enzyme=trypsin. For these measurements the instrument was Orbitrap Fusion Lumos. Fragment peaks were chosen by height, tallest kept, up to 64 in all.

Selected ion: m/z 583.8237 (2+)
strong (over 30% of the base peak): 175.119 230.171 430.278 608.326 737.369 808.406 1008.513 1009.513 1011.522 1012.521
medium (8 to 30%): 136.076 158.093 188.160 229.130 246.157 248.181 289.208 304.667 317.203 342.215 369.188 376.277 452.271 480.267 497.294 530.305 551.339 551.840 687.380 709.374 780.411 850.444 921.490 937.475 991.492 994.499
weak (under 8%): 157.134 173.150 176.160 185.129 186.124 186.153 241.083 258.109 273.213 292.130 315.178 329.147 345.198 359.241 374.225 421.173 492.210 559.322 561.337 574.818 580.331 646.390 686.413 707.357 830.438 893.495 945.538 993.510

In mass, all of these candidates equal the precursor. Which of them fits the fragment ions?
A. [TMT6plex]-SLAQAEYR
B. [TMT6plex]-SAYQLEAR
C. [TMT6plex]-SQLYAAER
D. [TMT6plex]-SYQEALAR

[TMT6plex]-SYQEALAR, candidate D. The number of matched b and y ions is 6 for A, 5 for B, 3 for C and 13 for D.

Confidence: secure, 99%
Peak labels:
175.119,y1
246.157,y2
359.241,y3
430.278,y4
559.322,y5
687.380,y6
850.444,y7
317.203,b1
480.267,b2
608.326,b3
737.369,b4
808.406,b5
921.490,b6
158.093,y1-NH3
229.130,y2-NH3
342.215,y3-NH3
289.208,a1
452.271,a2
580.331,a3
709.374,a4
780.411,a5
893.495,a6
574.818,prec-H2O++
157.134,internal AL-CO
185.129,internal AL
258.109,internal QE
292.130,internal YQ
329.147,internal QEA
421.173,internal YQE
492.210,internal YQEA
136.076,imm. Y
230.171,whole tag